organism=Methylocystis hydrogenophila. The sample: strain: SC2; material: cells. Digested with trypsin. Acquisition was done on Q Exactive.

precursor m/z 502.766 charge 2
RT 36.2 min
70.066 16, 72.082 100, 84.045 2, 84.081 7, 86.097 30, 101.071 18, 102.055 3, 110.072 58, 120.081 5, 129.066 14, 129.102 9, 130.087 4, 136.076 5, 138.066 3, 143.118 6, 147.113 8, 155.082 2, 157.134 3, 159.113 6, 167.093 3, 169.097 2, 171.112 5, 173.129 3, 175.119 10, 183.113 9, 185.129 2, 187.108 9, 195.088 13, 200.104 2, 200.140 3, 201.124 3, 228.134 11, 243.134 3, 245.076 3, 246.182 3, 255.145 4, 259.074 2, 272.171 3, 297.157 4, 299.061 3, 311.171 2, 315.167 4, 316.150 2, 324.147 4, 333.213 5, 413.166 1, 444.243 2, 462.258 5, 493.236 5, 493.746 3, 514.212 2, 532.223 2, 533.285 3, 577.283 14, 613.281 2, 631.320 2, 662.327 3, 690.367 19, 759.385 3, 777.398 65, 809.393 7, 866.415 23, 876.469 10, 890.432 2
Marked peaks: y_1 at 147.113, y_2 at 246.182, y_3 at 333.213, y_4 at 462.258, y_5 at 577.283, y_6 at 690.367, y_7 at 777.398, y_8 at 876.469, b_2 at 129.066, b_3 at 228.134, b_4 at 315.167, y_1-H2O at 129.102, y_1-NH3 at 130.087, y_4-H2O at 444.243, y_7-H2O at 759.385, b_4-H2O at 297.157, a_2 at 101.071, a_3 at 200.140, int. AV-CO at 143.118, int. VS-CO at 159.113, int. VS-H2O at 169.097, int. AV at 171.112, int. SL-CO at 173.129, int. SL-H2O at 183.113, int. VS at 187.108, int. SL at 201.124, int. DE at 245.076, int. SLD at 316.150, imm V at 72.082, imm E-H2O at 84.045, imm K-NH3 at 84.081, imm L/I at 86.097, imm E at 102.055
Likeliest peptide: GAVSLDESVK (0.99)
PTMs: none; Molecular formula: C42H73N11O17; Explained intensity: 66%; Bond coverage: 8 of 9; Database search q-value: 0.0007; Protein: Exodeoxyribonuclease 7 small subunit (xseB, A0A3G8M1Y3); Order not fixed by the main ion series: G1-A2
Apparently also in the isolation window: HGFENFPR, 2+, precursor 502.24. Ions: y_1 at 175.119, b_2 at 195.088, y_2 at 272.171, y_4 at 533.285, y_5 at 662.327, y_6 at 809.393, y_7 at 866.415